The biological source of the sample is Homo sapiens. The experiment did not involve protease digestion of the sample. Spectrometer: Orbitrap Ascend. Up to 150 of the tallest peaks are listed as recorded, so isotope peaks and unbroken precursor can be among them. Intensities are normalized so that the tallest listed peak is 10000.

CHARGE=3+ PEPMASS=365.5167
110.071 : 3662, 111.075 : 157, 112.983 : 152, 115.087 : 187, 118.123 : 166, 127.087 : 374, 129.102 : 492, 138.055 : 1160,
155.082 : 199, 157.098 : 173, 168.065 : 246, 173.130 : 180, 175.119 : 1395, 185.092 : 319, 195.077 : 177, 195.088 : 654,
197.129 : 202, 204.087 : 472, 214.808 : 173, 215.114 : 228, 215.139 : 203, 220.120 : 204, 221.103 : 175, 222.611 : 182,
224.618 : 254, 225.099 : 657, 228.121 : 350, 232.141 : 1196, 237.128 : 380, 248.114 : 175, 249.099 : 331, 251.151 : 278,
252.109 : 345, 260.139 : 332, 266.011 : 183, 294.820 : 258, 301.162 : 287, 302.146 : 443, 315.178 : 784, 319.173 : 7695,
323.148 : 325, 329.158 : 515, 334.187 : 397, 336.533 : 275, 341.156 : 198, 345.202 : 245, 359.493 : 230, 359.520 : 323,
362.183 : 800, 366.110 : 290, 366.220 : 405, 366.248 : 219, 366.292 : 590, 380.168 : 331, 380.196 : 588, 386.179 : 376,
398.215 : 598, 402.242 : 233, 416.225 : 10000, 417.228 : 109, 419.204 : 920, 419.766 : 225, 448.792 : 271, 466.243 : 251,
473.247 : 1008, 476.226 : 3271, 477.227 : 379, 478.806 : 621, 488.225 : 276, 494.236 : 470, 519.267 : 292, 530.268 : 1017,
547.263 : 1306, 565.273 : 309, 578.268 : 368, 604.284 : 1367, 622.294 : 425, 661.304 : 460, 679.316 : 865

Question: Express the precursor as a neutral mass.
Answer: 1093.528 Da, i.e. (m/z − 1.00728) × 3.

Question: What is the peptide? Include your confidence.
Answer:
1) EIHGGAGGPSGR, 99%

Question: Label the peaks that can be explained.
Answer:
175.119 y1 +R
232.141 y2 +G
319.173 y3 +S
416.225 y4 +P
473.247 y5 +G
237.128 y5(2+)
530.268 y6 +G
380.196 b3 +EIH
494.236 b5 +GG
565.273 b6 +A
622.294 b7 +G
679.316 b8 +G
215.114 y2-17
301.162 y3-18
302.146 y3-17
398.215 y4-18
228.121 y5-18(2+)
362.183 b3-18
419.204 b4-18
476.226 b5-18
547.263 b6-18
604.284 b7-18
661.304 b8-18
215.139 a2
466.243 a5
127.087 int GP-28
155.082 int GP
157.098 int PS-28
185.092 int PS
195.088 int HG
251.151 int IH
252.109 int HGG
323.148 int HGGA
110.071 imm. H
111.075 imm. H 13C
417.228 y4 13C
477.227 b5-18 13C

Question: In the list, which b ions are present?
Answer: b3, b5, b6, b7 and b8.

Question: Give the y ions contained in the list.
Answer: y1, y2, y3, y4, y5 and y6.

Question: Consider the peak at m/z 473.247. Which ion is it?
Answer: The ion observed at m/z 473.247 is y5. It represents the last 5 residues (GPSGR), charge 1+.

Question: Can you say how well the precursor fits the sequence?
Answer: Theoretical m/z = 365.5161, thus error = +1.6 ppm.